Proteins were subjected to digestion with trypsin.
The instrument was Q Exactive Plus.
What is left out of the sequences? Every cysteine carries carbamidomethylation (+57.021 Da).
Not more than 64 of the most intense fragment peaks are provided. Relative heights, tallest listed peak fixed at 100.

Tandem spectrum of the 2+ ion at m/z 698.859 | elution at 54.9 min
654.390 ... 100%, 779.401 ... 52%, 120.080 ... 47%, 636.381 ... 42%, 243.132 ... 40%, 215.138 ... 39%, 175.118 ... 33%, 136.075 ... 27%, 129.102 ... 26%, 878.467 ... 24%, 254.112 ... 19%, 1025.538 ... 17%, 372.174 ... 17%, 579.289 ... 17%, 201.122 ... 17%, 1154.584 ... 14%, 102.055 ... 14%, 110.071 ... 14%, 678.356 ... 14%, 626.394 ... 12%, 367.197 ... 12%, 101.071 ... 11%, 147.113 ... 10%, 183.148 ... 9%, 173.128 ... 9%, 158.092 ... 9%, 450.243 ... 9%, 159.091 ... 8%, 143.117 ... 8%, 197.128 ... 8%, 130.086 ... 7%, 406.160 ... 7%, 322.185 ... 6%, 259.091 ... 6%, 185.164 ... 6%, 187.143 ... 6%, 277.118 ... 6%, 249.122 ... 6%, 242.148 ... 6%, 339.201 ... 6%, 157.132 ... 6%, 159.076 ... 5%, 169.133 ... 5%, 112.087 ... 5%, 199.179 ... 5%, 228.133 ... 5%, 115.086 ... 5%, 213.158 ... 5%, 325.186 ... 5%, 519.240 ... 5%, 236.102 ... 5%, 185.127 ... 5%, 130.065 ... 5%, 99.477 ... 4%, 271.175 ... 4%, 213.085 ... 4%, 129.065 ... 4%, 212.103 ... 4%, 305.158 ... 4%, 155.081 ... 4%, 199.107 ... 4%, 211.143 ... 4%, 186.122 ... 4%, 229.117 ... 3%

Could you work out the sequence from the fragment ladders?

Precursor at m/z 698.859 and 2+, hence neutral mass 1395.703 Da.

The y ladder begins at 19.018 (water plus a proton) and is read from the C-terminus:
y1 175.118: +156.100 = R
y2 322.185: +147.067 = F
y3 450.243: +128.058 = Q
y4 579.289: +129.046 = E
y5 678.356: +99.067 = V
y6 779.401: +101.045 = T
y7 878.467: +99.066 = V
y8 1025.538: +147.071 = F
y9 1154.584: +129.046 = E
What remains between the final y ion and the whole peptide (MH+)? 242.13 = a gap, perhaps E + L/I, or K + N

The b series goes from the N-terminus, and its starting value is a proton (1.007):
b2 243.132: +242.125 = a gap, perhaps E + L/I, or K + N
b3 372.174: +129.042 = E
b4 519.240: +147.066 = F

Together the steps give [242.125 Da]EFVTVEQFR, with each open stretch written as its mass.

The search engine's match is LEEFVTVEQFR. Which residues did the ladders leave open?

242.125: LE, 242.127 by calculation
Its calculated mass is 1395.703 Da, and the precursor gives 1395.703.

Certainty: firm, 99%
Assigned peaks:
y6	779.401
F immonium	120.080
b2	243.132
a2	215.138
y1	175.118
y7	878.467
y8	1025.538
b3	372.174
y4	579.289
internal-VT	201.122
y9	1154.584
E immonium	102.055
y5	678.356
Q immonium	101.071
internal-VT-CO	173.128
y1-NH3	158.092
y3	450.243
internal-EEF	406.160
y2	322.185
internal-EE	259.091
internal-EF	277.118
internal-EF-CO	249.122
R-NH3 immonium	112.087
b4	519.240
y2-NH3	305.158
internal-VE	229.117